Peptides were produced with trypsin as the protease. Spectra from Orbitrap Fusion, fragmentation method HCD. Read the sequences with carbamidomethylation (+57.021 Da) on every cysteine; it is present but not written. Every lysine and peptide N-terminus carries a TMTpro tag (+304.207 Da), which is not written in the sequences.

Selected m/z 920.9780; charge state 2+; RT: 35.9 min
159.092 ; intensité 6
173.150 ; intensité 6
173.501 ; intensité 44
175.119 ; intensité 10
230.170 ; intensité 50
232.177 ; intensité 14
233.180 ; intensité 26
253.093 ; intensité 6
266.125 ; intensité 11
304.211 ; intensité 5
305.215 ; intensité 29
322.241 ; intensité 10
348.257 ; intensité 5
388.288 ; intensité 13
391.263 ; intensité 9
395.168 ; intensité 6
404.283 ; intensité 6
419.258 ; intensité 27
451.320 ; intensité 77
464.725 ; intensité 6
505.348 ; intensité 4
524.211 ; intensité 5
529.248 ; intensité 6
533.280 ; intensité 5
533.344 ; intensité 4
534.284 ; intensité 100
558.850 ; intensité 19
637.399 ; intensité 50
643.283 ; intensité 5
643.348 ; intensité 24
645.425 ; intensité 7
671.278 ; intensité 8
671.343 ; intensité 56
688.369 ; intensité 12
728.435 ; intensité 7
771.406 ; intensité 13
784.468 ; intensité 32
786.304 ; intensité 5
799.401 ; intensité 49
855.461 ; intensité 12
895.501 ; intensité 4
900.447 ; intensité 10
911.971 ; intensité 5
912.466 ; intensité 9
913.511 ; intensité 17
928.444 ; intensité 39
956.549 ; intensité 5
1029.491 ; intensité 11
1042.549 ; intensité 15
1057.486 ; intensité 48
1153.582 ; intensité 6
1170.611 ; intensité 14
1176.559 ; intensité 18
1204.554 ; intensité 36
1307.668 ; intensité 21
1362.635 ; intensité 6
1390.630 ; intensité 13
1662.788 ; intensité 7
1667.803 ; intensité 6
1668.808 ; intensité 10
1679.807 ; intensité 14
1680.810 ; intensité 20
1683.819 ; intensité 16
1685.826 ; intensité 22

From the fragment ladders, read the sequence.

Precursor (2+) at m/z 920.9780: neutral mass 1839.941 Da.

Reading the y ions from the C-terminus, with water plus a proton (19.018) as the start:
y1 451.320: +432.302 = K(+304.21)
y2 637.399: +186.079 = W
y3 784.468: +147.069 = F
y4 913.511: +129.043 = E
y5 1042.549: +129.038 = E
y6 1170.611: +128.062 = Q
y7 1307.668: +137.057 = H
From: last y ion; to: whole peptide (MH+); difference: 533.28 = a gap that fits D + N, after taking off the terminal +304.21 (order open)

Beginning at a proton (1.007), read the b ions from the N-terminus:
b1 419.258: +418.251 = N with the terminal +304.21
b2 534.284: +115.026 = D
b3 671.343: +137.059 = H
b4 799.401: +128.058 = Q
b5 928.444: +129.043 = E
b6 1057.486: +129.042 = E
b7 1204.554: +147.068 = F
b8 1390.630: +186.076 = W
From: last b ion; to: whole peptide (MH+ - H2O); difference: 432.31 = K(+304.21)

The match is NDHQEEFWK (calculated mass 1839.940 Da).

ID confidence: secure, 99%
Annotation:
- 451.320: y1+ +K
- 637.399: y2+ +W
- 784.468: y3+ +F
- 913.511: y4+ +E
- 1042.549: y5+ +E
- 1170.611: y6+ +Q
- 1307.668: y7+ +H
- 419.258: b1+ +N
- 534.284: b2+ +D
- 671.343: b3+ +H
- 799.401: b4+ +Q
- 928.444: b5+ +E
- 464.725: b5++
- 1057.486: b6+ +E
- 529.248: b6++
- 1204.554: b7+ +F
- 1390.630: b8+ +W
- 895.501: y4-H2O+
- 1153.582: y6-NH3+
- 391.263: a1+
- 643.348: a3+
- 771.406: a4+
- 900.447: a5+
- 1029.491: a6+
- 1176.559: a7+
- 1362.635: a8+
- 911.971: precursor-H2O++
- 912.466: precursor-NH3++
- 253.093: internal DH
- 266.125: internal HQ
- 395.168: internal HQE
- 524.211: internal HQEE
- 159.092: immonium W
- 305.215: intact tag